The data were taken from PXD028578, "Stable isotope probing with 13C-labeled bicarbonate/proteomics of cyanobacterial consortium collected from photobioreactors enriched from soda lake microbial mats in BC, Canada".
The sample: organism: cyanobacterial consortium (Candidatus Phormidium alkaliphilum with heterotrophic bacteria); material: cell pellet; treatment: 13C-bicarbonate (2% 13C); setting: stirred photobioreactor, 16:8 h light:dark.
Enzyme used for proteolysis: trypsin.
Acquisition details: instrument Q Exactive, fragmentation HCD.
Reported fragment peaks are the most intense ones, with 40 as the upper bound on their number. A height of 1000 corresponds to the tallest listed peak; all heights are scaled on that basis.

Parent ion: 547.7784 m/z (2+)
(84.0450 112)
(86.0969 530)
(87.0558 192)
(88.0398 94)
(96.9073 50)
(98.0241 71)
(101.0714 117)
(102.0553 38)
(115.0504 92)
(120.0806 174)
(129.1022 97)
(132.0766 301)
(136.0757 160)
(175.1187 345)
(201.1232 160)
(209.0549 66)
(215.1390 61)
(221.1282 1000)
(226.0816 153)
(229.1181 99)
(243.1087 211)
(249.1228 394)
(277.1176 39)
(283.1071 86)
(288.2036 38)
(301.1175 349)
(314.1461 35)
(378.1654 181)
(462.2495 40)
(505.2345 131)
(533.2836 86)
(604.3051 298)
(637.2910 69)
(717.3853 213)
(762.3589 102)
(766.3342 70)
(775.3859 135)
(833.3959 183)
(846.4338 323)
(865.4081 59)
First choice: TFEIVNTDR
Certainty: secure
Modifications: none
Chemical formula: C47H75N13O17
Error: +1.7 ppm
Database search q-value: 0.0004
Precursor neutral mass: 1093.542 Da
Order not shown by the fragments: T1-F2, N6-D8
Peaks accounted for:
175.1187	y1
505.2345	y4
604.3051	y5
717.3853	y6
846.4338	y7
249.1228	b2
378.1654	b3
221.1282	a2
277.1176	internal FE
84.0450	imm. E-18
86.0969	imm. L/I
87.0558	imm. N
88.0398	imm. D
102.0553	imm. E
120.0806	imm. F